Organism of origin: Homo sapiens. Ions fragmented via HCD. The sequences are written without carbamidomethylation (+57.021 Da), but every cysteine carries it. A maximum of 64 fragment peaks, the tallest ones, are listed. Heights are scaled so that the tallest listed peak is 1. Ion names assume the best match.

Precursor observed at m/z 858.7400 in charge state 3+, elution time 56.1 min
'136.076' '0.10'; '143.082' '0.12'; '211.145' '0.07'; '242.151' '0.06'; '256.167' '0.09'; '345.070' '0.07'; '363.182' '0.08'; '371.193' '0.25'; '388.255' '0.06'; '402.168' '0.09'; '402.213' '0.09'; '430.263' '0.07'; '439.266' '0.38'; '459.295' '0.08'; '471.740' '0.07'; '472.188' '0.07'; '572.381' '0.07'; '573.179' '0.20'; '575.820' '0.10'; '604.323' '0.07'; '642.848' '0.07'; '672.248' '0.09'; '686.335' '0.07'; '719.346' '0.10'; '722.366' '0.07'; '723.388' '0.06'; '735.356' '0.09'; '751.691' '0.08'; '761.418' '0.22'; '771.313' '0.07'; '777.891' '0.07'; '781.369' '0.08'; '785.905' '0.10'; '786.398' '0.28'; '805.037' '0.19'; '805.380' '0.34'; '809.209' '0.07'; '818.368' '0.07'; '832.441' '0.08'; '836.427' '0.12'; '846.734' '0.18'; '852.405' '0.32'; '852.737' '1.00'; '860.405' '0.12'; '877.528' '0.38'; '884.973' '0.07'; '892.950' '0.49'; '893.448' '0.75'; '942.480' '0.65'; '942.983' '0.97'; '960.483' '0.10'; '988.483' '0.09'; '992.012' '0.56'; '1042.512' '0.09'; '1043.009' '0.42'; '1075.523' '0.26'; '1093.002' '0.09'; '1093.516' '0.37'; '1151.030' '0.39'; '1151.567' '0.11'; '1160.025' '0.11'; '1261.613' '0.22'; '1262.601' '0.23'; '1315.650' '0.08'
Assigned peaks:
388.255  y4
459.295  y5 +A
572.381  y6 +I
877.528  y9 +PHA
439.266  y9^2+
575.820  y12^2+ +SAD
785.905  y15^2+ +QEY
892.950  y17^2+ +DV
942.480  y18^2+ +V
992.012  y19^2+ +V
852.737  precursor-H2O^3+
242.151  IAG internal
256.167  AIA internal
136.076  imm(Y)
893.448  y17^2+ isotope
942.983  y18^2+ isotope
Rank 1: [Carbamyl]-LDCCVVDVQEYSADPHAIAGALK 0.90
Modified residues: carbamylation on the N-terminus
Molecular formula: C109H172N30O38S2
Theoretical neutral mass: 2573.1890 Da
Intensity explained: 46%
Bonds covered: 9 of 22
Protein match: Rho GTPase-activating protein 44 (ARHGAP44, Q17R89)
Stretches of unproven order: L1-C4, D7-V8, Q9-Y11, S12-D14, P15-A17, G20-K23